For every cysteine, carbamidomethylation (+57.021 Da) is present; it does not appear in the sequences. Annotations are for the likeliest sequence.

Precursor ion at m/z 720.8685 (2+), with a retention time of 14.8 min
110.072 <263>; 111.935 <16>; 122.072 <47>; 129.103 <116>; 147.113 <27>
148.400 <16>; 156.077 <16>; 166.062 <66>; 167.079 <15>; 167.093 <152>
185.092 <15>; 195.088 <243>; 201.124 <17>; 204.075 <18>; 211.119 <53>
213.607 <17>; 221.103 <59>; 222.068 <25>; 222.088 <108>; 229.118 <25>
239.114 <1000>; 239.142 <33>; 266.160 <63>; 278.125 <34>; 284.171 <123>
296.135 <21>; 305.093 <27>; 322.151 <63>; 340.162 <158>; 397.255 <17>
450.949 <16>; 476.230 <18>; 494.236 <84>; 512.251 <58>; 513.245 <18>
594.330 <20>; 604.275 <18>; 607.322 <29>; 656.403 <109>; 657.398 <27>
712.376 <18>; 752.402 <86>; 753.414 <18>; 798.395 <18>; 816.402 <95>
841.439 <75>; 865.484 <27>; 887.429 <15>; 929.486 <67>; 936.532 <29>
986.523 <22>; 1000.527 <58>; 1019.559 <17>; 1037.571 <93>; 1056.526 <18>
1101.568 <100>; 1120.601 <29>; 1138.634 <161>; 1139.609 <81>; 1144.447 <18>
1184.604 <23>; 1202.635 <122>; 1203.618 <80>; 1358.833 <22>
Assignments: 110.07 = imm H, 129.10 = y1-H2O, 147.11 = y1, 201.12 = int. IS, 211.12 = a2, 221.10 = b2-H2O, 239.11 = b2, 266.16 = y2-H2O, 284.17 = y2, 322.15 = b3-H2O, 340.16 = b3, 397.26 = y3, 494.24 = b5-H2O, 512.25 = b5, 607.32 = b6-H2O, 752.40 = y7-CH4SO, 798.40 = y7-H2O, 816.40 = y7, 865.48 = y8-CH4SO, 929.49 = y8, 936.53 = y9-CH4SO, 1000.53 = y9, 1037.57 = y10-CH4SO, 1101.57 = y10, 1184.60 = y11-H2O, 1202.64 = y11
Best candidate: THTTAISANM(+15.99)LHK [confident]
Theoretical neutral mass: 1439.7191 Da
Intensity explained: 63%
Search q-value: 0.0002
Source protein: Phenylalanine--tRNA ligase alpha subunit (SMACR_09396, A0A8S8ZH54)
Residues: 342-354
Neutral mass: 1439.722 Da
Residues whose order the peaks leave open: T1-H2, S7-M10

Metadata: Organism: Sordaria macrospora. Conditions of this sample: genotype: wild type; medium: SWG medium. Cleaved with trypsin. Mass spectrometer Q Exactive HF, fragmentation HCD.